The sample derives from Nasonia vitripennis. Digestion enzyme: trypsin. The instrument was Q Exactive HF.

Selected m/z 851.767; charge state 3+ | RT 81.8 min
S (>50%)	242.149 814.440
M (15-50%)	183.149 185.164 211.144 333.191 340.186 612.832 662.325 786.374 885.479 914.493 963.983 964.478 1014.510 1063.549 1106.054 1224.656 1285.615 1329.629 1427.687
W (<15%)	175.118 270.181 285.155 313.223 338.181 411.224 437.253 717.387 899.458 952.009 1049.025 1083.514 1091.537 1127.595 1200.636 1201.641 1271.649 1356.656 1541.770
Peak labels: 175.12 y1+ +R, 717.39 y7+, 814.44 y8+ +P, 885.48 y9+ +A, 1014.51 y10+ +E, 1127.60 y11+ +L, 1224.66 y12+ +P, 612.83 y12++, 338.18 b3+ +SLH, 437.25 b4+ +V, 786.37 b7+ +SFD, 899.46 b8+ +I, 1329.63 b12+, 1083.51 b10-H2O+, 183.15 int. PL-CO, 211.14 int. PL, 340.19 int. PLE, 411.22 int. PLEA
Sequences that fit:
1) SLHVSFDIDSLDPLEAPSTGTPVR [0.90]
Molecular formula: C112H177N29O39
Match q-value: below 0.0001
Protein: Arginase (A0A7M7GBS9)
Protein positions: 237-260
Organism: Nasonia vitripennis
Order not fixed by the main ion series: S1-H3, S5-D7, D9-D12, S18-V23